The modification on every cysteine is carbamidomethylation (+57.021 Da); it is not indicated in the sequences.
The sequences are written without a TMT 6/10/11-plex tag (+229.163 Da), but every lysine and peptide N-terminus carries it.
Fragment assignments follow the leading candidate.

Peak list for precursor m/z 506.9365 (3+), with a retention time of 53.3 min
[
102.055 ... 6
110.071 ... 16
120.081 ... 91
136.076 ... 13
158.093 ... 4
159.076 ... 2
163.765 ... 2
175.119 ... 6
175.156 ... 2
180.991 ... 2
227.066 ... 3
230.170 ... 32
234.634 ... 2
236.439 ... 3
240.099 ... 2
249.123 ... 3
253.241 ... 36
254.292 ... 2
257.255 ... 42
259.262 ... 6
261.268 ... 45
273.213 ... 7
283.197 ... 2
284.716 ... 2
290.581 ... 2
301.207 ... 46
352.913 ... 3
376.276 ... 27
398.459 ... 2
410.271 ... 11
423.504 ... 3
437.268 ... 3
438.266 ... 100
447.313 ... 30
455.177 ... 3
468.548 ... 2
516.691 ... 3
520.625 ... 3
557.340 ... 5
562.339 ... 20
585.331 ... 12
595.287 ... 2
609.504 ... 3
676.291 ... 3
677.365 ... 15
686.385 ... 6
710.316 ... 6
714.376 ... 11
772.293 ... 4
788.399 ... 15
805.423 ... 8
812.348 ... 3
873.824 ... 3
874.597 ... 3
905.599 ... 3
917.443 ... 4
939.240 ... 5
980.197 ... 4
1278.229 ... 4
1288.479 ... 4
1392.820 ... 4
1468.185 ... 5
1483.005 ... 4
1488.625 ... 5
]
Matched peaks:
376.276 y(1)
447.313 y(2)
562.339 y(3)
677.365 y(4)
805.423 y(5)
301.207 b(1)
438.266 b(2)
585.331 b(3)
714.376 b(4)
788.399 y(5)-17
917.443 y(6)-17
273.213 a(1)
410.271 a(2)
557.340 a(3)
686.385 a(4)
102.055 immonium E
110.071 immonium H
120.081 immonium F
230.170 tag ion
Ranking:
1. AHFEQDDAK [firm, 99%]
Mods: only the fixed ones; Matched intensity: 63%; Bond coverage: 8 of 8; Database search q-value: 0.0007; Taxon: Mytilus galloprovincialis; Neutral mass: 1517.788 Da

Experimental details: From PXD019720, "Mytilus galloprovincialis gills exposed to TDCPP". Organism(s): Mytilus galloprovincialis. Sample conditions: run type: fraction series; material: gills; mixed conditions: control, solvent control (acetone) and TDCPP 10 µg/L at 7 and 28 days; extract: high pH reversed-phase peptide fraction; fraction: fraction 1. Proteins were digested with trypsin. Mass spectrometer: LTQ Orbitrap Elite.